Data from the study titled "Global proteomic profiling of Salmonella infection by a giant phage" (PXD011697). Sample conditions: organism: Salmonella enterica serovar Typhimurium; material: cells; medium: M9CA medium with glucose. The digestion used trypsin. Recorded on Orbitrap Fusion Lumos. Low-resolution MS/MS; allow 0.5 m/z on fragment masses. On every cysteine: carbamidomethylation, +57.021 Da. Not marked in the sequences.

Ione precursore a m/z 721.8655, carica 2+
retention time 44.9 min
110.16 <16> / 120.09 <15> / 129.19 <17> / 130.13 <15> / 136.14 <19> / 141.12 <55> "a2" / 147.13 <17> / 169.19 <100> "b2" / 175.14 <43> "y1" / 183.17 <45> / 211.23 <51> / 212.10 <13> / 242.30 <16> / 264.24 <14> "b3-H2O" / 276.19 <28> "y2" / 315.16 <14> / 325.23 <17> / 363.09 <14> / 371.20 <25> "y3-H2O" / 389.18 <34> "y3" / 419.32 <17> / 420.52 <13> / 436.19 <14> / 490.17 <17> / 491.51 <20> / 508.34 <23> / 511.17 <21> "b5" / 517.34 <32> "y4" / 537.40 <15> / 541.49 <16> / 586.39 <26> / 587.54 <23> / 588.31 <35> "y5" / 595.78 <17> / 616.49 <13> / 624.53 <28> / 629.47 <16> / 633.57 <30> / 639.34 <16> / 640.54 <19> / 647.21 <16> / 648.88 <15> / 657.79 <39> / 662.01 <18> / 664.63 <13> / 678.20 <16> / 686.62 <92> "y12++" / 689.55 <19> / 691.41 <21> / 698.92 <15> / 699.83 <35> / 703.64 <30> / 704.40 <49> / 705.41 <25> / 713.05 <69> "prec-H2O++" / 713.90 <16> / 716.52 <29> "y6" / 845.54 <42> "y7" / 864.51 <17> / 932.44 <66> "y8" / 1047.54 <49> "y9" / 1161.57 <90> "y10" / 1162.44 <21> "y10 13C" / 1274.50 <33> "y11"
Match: APLNDSEQAQLTR
Confidence: 0.99
Molecular formula: C59H99N19O23
Monoisotopic mass: 1441.7161 Da
Intensity explained: 48%
Order taken from the database: none